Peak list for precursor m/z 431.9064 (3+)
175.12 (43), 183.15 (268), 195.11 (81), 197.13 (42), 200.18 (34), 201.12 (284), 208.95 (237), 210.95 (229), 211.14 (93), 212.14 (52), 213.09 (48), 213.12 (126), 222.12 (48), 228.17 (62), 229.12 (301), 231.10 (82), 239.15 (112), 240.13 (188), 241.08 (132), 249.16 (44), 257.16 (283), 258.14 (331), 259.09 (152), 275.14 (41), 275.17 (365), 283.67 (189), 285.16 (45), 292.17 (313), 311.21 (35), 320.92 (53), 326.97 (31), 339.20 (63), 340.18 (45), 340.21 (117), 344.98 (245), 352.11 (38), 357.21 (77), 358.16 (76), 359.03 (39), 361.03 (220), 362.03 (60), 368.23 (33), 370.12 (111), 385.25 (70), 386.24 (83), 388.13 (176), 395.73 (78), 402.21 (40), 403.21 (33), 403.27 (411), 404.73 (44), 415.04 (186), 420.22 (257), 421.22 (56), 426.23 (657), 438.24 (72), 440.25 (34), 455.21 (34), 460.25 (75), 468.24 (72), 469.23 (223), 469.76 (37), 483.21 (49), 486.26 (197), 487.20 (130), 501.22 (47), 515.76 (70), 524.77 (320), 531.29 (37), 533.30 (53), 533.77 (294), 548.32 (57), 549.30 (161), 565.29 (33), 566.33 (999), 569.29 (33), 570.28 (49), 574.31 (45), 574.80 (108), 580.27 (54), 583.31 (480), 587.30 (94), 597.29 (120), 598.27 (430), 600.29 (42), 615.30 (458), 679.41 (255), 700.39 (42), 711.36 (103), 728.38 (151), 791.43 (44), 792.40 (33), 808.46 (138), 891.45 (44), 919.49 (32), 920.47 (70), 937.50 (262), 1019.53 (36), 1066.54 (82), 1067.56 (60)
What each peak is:
| m/z | ion |
|---|---|
| 566.33 | y4 |
| 426.23 | precursor-NH3+++ |
| 583.31 | y9++ |
| 615.30 | b5 |
| 598.27 | b5-NH3 |
| 403.27 | y3 |
| 275.17 | y2 |
| 258.14 | y2-NH3 |
| 524.77 | y8-H2O++ |
| 292.17 | int. YK |
| 229.12 | int. VE |
| 533.77 | y8++ |
| 201.12 | int. VE-CO |
| 257.16 | y2-H2O |
| 937.50 | y7 |
| 420.22 | int. YKQ |
| 679.41 | y5 |
| 469.23 | b4-NH3 |
| 486.26 | b4 |
| 283.67 | y4++ |
| 388.13 | int. EEE |
| 549.30 | y4-NH3 |
| 259.09 | int. EE |
| 728.38 | b6 |
| 808.46 | y6 |
| 241.08 | int. EE-H2O |
| 597.29 | b5-H2O |
| 340.21 | y5++ |
| 370.12 | int. EEE-H2O |
| 574.80 | y9-NH3++ |
| 711.36 | b6-NH3 |
| 587.30 | a5 |
| 211.14 | b2-NH3 |
| 386.24 | y3-NH3 |
| 231.10 | int. EE-CO |
| 1066.54 | y8 |
| 395.73 | y6-H2O++ |
| 357.21 | b3 |
| 358.16 | int. VEE |
| 460.25 | y7-H2O++ |
| 468.24 | b4-H2O |
| 920.47 | y7-NH3 |
| 385.25 | y3-H2O |
| 339.20 | b3-H2O |
| 228.17 | b2 |
| 548.32 | y4-H2O |
| 501.22 | int. EEEI |
| 574.31 | b9++ |
| 791.43 | y6-NH3 |
| 891.45 | b7 |
| 404.73 | y6++ |
| 700.39 | a6 |
| 200.18 | a2 |
| 565.29 | b9-H2O++ |
| 919.49 | y7-H2O |
First choice: KVEEEIYKQK
Confidence in the match: very high
Modified residues: none | Calculated mass: 1292.6976 Da | Cleavages seen: 9 of 9 | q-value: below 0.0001 | Protein: citrate synthase (unknown stereospecificity) (gltA, O66541) | Position in protein: 172-181 | Taxon: Aquifex aeolicus | Neutral mass: 1292.697 Da

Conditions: Taxon: Aquifex aeolicus. Recorded for this sample: strain: VF5; material: cells; medium: SME mineral medium with H2/CO2 and thiosulfate; time: late exponential phase; extract: soluble fraction. Protein cleavage by trypsin. MS2 spectra: HCD, acquired on Q Exactive.